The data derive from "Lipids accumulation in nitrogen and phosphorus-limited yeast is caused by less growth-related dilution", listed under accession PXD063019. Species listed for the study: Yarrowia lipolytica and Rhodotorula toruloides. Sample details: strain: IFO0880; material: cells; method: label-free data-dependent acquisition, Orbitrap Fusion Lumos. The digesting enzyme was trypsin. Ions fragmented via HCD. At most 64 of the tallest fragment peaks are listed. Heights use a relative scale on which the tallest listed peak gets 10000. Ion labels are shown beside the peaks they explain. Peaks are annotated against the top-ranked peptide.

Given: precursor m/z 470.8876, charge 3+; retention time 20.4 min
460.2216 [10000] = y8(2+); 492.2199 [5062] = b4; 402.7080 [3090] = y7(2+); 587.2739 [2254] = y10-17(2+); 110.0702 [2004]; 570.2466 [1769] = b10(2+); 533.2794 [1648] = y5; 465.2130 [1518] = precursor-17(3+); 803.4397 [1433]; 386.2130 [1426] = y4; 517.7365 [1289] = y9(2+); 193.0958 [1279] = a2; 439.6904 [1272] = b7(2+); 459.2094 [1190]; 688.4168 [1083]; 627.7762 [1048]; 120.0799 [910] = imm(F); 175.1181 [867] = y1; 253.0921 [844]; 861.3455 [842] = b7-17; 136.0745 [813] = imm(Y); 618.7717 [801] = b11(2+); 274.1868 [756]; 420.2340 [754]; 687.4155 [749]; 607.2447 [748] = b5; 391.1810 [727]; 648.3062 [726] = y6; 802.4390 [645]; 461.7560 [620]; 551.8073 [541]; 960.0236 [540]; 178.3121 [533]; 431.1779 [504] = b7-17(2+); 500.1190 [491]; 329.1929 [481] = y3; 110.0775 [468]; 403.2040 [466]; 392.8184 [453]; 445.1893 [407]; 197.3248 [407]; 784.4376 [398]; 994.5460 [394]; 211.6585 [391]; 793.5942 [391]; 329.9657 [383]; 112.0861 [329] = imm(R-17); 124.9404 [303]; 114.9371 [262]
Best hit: GYRDDRDFGGPR
Match confidence: 99%
Chemical formula: C59H87N21O20 | Matched intensity: 67% | Order not fixed by the main ion series: G1-R3